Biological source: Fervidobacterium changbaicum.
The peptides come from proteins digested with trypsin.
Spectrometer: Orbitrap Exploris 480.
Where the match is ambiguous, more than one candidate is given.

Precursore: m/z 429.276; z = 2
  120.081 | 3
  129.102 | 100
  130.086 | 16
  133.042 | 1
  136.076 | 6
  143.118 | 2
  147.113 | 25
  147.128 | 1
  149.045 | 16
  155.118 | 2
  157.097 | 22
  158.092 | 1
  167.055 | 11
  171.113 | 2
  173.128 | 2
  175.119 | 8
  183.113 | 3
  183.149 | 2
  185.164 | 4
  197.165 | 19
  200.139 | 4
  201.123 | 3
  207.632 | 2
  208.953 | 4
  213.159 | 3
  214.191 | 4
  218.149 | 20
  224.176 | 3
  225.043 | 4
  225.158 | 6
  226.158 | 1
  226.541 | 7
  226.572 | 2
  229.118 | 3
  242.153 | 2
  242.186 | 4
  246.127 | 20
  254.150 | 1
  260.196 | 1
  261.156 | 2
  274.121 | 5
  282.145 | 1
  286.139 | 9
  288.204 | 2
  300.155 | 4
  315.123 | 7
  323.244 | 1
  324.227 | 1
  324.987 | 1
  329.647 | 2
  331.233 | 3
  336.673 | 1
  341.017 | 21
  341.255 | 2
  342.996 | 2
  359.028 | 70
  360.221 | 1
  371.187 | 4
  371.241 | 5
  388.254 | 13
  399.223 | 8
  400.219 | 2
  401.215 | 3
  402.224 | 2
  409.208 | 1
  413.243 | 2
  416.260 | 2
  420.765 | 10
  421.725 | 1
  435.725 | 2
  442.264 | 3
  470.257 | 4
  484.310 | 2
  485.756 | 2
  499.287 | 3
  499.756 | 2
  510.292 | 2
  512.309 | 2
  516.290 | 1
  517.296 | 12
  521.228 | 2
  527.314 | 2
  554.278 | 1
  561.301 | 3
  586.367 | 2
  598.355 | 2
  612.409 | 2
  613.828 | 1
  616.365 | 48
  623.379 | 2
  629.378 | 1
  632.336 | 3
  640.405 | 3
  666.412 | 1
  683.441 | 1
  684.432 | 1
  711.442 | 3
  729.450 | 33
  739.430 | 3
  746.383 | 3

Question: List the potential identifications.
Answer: KIVEGLAK
Estimated confidence: 99%
Not ruled out: none close

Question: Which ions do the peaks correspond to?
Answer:
147.113,y1
218.149,y2
331.233,y3
388.254,y4
517.296,y5
616.365,y6
729.450,y7
242.186,b2
341.255,b3
527.314,b5
640.405,b6
711.442,b7
129.102,y1-18
130.086,y1-17
200.139,y2-18
201.123,y2-17
499.287,y5-18
598.355,y6-18
224.176,b2-18
225.158,b2-17
323.244,b3-18
324.227,b3-17
510.292,b5-17
623.379,b6-17
214.191,a2
612.409,a6
683.441,a7
420.765,parent-17^2+
282.145,internal EGL-18
286.139,internal VEG
300.155,internal EGL
399.223,internal IVEG

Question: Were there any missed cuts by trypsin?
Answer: 1, namely after K1.

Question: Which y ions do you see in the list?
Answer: y1, y2, y3, y4, y5, y6 and y7.

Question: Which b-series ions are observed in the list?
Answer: b2, b3, b5, b6 and b7.